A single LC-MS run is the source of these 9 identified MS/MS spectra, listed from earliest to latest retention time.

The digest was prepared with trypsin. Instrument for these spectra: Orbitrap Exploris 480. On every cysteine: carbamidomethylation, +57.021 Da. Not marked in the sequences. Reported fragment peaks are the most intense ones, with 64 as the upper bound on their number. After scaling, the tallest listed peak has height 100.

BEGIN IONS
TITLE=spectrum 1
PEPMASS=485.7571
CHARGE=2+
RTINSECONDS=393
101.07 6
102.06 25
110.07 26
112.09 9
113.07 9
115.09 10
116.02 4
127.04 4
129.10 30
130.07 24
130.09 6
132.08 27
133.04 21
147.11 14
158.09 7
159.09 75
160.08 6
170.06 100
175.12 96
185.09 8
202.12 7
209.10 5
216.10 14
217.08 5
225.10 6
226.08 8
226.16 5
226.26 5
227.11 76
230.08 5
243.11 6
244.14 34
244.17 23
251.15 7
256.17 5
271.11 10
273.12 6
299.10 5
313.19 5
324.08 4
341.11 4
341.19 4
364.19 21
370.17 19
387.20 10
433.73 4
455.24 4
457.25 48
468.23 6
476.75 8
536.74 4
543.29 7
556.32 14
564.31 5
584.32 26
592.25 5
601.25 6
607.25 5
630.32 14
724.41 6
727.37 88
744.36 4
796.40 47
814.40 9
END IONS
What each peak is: immonium R-NH3 at 112.09, y1-NH3 at 158.09, y1 at 175.12, int. PS at 185.09, b2-NH3 at 227.11, b2 at 244.14, y2-NH3 at 273.12, y7++ at 364.19, y3-NH3 at 370.17, y3 at 387.20, y8-NH3++ at 433.73, precursor-H2O++ at 476.75, y5 at 543.29, a6 at 556.32, b6 at 584.32, y6 at 630.32, y7 at 727.37, b8 at 796.40
Candidates, best first:
  SRPSGVPDR: 98%
Order not shown by the fragments: S1-R2, G5-V6, P7-D8

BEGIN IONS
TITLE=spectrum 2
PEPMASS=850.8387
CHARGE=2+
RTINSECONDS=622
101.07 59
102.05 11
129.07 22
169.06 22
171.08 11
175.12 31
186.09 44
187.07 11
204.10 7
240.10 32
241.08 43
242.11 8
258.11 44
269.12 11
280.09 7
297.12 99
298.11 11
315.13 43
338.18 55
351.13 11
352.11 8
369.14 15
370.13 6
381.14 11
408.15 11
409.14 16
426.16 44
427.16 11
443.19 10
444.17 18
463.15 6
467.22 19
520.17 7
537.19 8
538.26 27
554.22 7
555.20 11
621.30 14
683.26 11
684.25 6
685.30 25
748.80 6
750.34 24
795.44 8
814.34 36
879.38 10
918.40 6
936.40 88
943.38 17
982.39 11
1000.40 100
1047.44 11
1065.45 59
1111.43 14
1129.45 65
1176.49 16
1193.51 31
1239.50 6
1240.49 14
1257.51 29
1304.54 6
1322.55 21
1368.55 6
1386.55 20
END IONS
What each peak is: immonium Q at 101.07, a1 at 102.05, b2-H2O at 169.06, y1 at 175.12, int. GQ at 186.09, b2 at 187.07, int. QE-H2O at 240.10, int. QE at 258.11, b3-H2O at 297.12, b3 at 315.13, y2 at 338.18, b4-H2O at 426.16, int. GQEQ at 443.19, b4 at 444.17, int. GEEM(ox) at 463.15, y3 at 467.22, y4 at 538.26, b5-H2O at 554.22, b5-NH3 at 555.20, y5-CH4SO at 621.30, b6-H2O at 683.26, b6-NH3 at 684.25, y5 at 685.30, y12-H2O++ at 748.80, y6-CH4SO at 750.34, y6 at 814.34, y7-CH4SO at 879.38, y8-CH4SO at 936.40, y7 at 943.38, y8-H2O at 982.39, y8 at 1000.40, y9-CH4SO at 1065.45, y9-H2O at 1111.43, y9 at 1129.45, y10-CH4SO at 1193.51, y10-H2O at 1239.50, y10-NH3 at 1240.49, y10 at 1257.51, y11-CH4SO at 1322.55, y11 at 1386.55
Candidates, best first:
  EGQEQEGEEM(ox)AEYR: 99%
Order not shown by the fragments: E1-G2

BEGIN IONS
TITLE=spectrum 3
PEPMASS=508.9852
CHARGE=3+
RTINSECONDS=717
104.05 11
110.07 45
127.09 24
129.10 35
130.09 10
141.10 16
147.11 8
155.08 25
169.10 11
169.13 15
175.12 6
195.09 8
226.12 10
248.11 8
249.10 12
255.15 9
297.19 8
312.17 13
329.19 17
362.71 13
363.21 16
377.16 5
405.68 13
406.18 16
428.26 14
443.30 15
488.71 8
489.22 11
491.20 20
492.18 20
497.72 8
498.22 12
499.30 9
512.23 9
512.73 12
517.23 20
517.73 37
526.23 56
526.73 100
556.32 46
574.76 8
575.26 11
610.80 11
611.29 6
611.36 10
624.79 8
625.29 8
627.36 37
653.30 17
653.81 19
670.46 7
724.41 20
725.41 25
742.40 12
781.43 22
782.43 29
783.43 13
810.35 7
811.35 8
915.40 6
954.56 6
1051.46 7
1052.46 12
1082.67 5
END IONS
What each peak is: immonium M at 104.05, b2-NH3++ at 127.09, y1-H2O at 129.10, y1-NH3 at 130.09, y1 at 147.11, y4 at 443.30, b5 at 611.36, y6 at 670.46, b6 at 742.40, b8 at 954.56
Candidates, best first:
  RLQVNMLVKPAKK: 90%
Order not shown by the fragments: R1-N5, P10-K12

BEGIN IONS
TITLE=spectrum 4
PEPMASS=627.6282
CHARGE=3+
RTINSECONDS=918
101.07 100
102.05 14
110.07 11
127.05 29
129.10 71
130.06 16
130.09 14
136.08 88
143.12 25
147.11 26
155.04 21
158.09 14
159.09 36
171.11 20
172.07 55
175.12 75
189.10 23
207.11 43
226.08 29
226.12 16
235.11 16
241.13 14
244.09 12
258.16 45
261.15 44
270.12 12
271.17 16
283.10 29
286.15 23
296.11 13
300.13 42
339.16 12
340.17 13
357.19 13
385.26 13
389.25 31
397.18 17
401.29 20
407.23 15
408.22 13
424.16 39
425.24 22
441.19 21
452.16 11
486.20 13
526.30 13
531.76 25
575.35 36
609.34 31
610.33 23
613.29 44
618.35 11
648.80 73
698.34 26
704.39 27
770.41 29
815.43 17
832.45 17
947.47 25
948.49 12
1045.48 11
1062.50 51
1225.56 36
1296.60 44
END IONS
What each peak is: immonium Q at 101.07, immonium E at 102.05, y1-H2O at 129.10, y1-NH3 at 130.09, immonium Y at 136.08, int. VA-CO at 143.12, y1 at 147.11, b2-NH3 at 155.04, immonium W at 159.09, int. VA at 171.11, b2 at 172.07, int. AY-CO at 207.11, int. AY at 235.11, int. DQ at 244.09, int. WV-CO at 258.16, y2 at 261.15, b3-NH3 at 283.10, int. WV at 286.15, b3 at 300.13, y3 at 389.25, b4 at 486.20, y9++ at 531.76, y5 at 575.35, y10++ at 613.29, y11++ at 648.80, y12++ at 698.34, y6 at 704.39, y7 at 832.45, y8 at 947.47, y9-NH3 at 1045.48, y9 at 1062.50, y10 at 1225.56, y11 at 1296.60
Candidates, best first:
  GNQWVAYDDQESVKNK: 99%
Order not shown by the fragments: G1-N2, S12-V13

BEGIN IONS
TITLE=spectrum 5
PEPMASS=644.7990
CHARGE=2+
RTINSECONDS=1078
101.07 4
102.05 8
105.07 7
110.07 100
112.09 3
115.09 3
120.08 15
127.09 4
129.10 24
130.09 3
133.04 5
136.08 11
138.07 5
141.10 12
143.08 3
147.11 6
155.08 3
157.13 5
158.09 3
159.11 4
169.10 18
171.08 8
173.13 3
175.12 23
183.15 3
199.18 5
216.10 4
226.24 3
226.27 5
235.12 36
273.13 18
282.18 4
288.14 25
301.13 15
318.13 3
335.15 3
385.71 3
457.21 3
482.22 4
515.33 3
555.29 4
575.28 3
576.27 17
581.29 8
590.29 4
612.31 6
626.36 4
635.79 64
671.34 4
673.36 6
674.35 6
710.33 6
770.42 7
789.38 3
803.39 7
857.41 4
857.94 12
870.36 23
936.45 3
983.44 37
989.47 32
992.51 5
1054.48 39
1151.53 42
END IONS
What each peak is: immonium E at 102.05, immonium H at 110.07, immonium R-NH3 at 112.09, immonium F at 120.08, immonium C(cam) at 133.04, int. PA-CO at 141.10, y1-NH3 at 158.09, int. PA at 169.10, y1 at 175.12, b2 at 235.12, int. PAL at 282.18, b3-H2O at 288.14, y2-NH3 at 318.13, y2 at 335.15, y3 at 482.22, y9++ at 576.27, y4 at 581.29, precursor-H2O++ at 635.79, y5 at 710.33, y6 at 870.36, b8-H2O at 936.45, y7 at 983.44, y8 at 1054.48, y9 at 1151.53
Candidates, best first:
  HPALCEVFCR: 99%
Order not shown by the fragments: none

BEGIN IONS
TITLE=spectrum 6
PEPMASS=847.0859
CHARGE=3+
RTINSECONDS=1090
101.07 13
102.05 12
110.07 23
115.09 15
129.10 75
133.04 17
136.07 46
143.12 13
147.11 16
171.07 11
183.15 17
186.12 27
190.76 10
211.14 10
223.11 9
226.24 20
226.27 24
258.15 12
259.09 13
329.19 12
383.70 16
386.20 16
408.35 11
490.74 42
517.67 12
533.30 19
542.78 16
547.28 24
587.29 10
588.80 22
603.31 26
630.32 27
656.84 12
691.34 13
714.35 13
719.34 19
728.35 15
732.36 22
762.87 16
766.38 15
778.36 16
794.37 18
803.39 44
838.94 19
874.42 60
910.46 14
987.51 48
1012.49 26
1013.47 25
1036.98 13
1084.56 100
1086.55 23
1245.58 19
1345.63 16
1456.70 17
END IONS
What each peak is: immonium Q at 101.07, immonium E at 102.05, immonium H at 110.07, y1-H2O at 129.10, immonium C(cam) at 133.04, y1 at 147.11, int. PL-CO at 183.15, int. PL at 211.14, y2-H2O at 258.15, b8++ at 383.70, y3-H2O at 386.20, b10++ at 490.74, y10++ at 542.78, b11++ at 547.28, b12-H2O++ at 588.80, y5 at 603.31, y6-H2O at 714.35, b14-H2O++ at 719.34, b14++ at 728.35, y6 at 732.36, b8 at 766.38, y7 at 803.39, y8 at 874.42, y9 at 987.51, y18++ at 1013.47, y10 at 1084.56, y12 at 1345.63
Candidates, best first:
  KSAVAGDHVDLTTCPLAAEAQQEK: 99%
Order not shown by the fragments: K1-G6, D7-H8, V9-D10, T13-C14, A20-E23

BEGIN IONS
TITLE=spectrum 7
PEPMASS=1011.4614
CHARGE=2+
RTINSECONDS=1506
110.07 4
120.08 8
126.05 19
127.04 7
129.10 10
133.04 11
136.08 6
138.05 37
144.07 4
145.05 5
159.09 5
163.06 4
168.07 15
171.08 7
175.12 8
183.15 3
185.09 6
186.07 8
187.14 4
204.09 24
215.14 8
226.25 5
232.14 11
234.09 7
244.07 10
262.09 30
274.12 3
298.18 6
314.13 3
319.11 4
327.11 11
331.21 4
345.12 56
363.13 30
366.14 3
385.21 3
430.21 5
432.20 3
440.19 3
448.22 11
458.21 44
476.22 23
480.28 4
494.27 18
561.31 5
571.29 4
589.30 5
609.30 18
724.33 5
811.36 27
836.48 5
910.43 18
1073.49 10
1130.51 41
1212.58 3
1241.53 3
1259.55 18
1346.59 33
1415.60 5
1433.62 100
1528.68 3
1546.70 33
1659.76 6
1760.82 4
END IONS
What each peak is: a1 at 133.04, immonium Y at 136.08, y1 at 175.12, int. TL-CO at 187.14, int. TL at 215.14, y2 at 232.14, a2 at 234.09, b2-H2O at 244.07, b2 at 262.09, y3 at 331.21, b3-H2O at 345.12, b3 at 363.13, a4 at 448.22, b4-H2O at 458.21, b4 at 476.22, y4 at 494.27, a5 at 561.31, b5-H2O at 571.29, b5 at 589.30, y5 at 609.30, y6 at 724.33, y7 at 811.36, y8 at 910.43, y9 at 1073.49, y10 at 1130.51, y11-H2O at 1241.53, y11 at 1259.55, y12 at 1346.59, y13-H2O at 1415.60, y13 at 1433.62, y14 at 1546.70, y15 at 1659.76, y16 at 1760.82
Candidates, best first:
  CTTLISSEGYVSDDYVGR: 99%
Order not shown by the fragments: C1-T2

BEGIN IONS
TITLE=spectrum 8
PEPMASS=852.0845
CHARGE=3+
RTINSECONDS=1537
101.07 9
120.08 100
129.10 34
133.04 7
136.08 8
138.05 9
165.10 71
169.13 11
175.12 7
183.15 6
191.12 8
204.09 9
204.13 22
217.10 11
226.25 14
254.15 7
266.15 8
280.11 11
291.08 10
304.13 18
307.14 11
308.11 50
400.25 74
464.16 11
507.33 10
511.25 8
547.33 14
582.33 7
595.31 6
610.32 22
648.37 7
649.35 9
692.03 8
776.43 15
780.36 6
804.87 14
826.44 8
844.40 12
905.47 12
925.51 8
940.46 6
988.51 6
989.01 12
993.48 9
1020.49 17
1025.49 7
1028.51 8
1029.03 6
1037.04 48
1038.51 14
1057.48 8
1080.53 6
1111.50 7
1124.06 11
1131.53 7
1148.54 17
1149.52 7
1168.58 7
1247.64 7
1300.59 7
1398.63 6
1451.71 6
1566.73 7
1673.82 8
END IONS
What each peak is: immonium Q at 101.07, immonium F at 120.08, y1-H2O at 129.10, immonium C(cam) at 133.04, y2 at 204.13, int. PVG at 254.15, int. PPA at 266.15, a2 at 280.11, b2 at 308.11, y4 at 400.25, b4-H2O at 464.16, int. PPALK at 507.33, y5 at 547.33, int. PALKDG at 582.33, y6 at 648.37, y8 at 776.43, y9 at 905.47, b9 at 988.51, y10 at 1020.49, y20-NH3++ at 1028.51, y20++ at 1037.04, y22++ at 1124.06, y11-NH3 at 1131.53, y11 at 1148.54, y12 at 1247.64, y14 at 1451.71, y15 at 1566.73
Candidates, best first:
  FCSSPPALKDGFVQDEGATFPVGK: 99%
Order not shown by the fragments: F1-C2, P5-K9, G11-F12, G17-A18, P21-V22, G23-K24

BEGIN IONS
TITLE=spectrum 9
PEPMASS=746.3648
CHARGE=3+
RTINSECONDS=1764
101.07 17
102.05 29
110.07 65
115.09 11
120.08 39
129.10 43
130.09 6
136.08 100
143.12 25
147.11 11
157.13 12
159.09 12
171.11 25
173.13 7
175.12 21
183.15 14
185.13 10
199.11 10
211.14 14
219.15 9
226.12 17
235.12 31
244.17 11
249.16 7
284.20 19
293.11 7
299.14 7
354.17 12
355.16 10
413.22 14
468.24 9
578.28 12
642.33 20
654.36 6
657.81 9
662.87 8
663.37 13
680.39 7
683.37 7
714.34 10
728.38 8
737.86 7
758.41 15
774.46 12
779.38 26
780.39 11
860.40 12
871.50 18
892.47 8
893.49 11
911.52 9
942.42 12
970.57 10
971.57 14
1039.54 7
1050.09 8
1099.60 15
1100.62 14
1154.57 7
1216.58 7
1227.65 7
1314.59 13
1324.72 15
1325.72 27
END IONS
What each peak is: immonium E at 102.05, immonium H at 110.07, immonium F at 120.08, immonium Y at 136.08, a2 at 143.12, int. LA-CO at 157.13, b2 at 171.11, y1 at 175.12, int. LA at 185.13, b3 at 284.20, int. YE at 293.11, y3 at 413.22, y6 at 642.33, y11++ at 657.81, y12++ at 714.34, y7 at 779.38, y14++ at 860.40, y8 at 892.47, y9 at 1039.54, y10 at 1154.57, y11 at 1314.59
Candidates, best first:
  GILAYYEICDFLHGATTHR: 99%
Order not shown by the fragments: G1-I2, A4-Y5, Y6-E7, G14-T16, T17-H18